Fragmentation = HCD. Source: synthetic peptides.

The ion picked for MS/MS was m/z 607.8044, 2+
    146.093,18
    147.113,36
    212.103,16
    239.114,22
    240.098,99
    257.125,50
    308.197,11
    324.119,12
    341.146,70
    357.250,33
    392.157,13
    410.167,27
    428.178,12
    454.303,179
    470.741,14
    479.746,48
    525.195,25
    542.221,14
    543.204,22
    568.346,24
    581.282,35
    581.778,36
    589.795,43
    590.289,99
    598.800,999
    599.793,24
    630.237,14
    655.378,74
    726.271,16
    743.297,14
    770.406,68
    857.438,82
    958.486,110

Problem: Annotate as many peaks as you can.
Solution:
147.113 y1
357.250 y3
454.303 y4
568.346 y5
655.378 y6
770.406 y7
857.438 y8
958.486 y9
479.746 y9(2+)
257.125 b2
470.741 y9-H2O(2+)
239.114 b2-H2O
240.098 b2-NH3
341.146 b3-NH3
428.178 b4-NH3
542.221 b5-H2O
543.204 b5-NH3
630.237 b6-NH3
743.297 b7-H2O
598.800 prec-H2O(2+)
212.103 NP internal
308.197 PPI internal

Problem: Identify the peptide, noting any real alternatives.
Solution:
1) QQTSDSNPPIK [99%]

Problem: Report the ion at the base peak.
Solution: The peak at m/z 598.800 comes from prec-H2O(2+), that is, the whole peptide after loss of water.